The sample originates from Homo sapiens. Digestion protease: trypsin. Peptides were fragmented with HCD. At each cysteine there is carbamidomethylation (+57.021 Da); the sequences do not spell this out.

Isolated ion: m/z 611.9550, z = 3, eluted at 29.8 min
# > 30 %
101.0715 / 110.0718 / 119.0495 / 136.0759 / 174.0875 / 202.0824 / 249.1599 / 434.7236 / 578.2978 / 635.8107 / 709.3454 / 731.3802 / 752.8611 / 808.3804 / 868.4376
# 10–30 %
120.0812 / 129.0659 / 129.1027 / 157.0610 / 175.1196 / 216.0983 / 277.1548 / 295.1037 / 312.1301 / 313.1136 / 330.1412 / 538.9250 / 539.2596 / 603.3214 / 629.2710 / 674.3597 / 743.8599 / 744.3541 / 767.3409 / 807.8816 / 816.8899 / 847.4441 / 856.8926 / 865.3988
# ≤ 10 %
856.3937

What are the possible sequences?
NSQSFDSSLHGAGNGISR
Match confidence: confident, 99%

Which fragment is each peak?
175.12 y1, 603.32 y6, 674.36 y7, 731.38 y8, 868.44 y9, 434.72 y9 2+, 578.30 y12 2+, 635.81 y13 2+, 709.35 y14 2+, 752.86 y15 2+, 816.89 y16 2+, 202.08 b2, 330.14 b3, 743.86 y15-H2O 2+, 744.35 y15-NH3 2+, 807.88 y16-H2O 2+, 808.38 y16-NH3 2+, 312.13 b3-H2O, 313.11 b3-NH3, 174.09 a2, 129.07 int GA, 216.10 int SQ, 101.07 immonium Q, 110.07 immonium H, 120.08 immonium F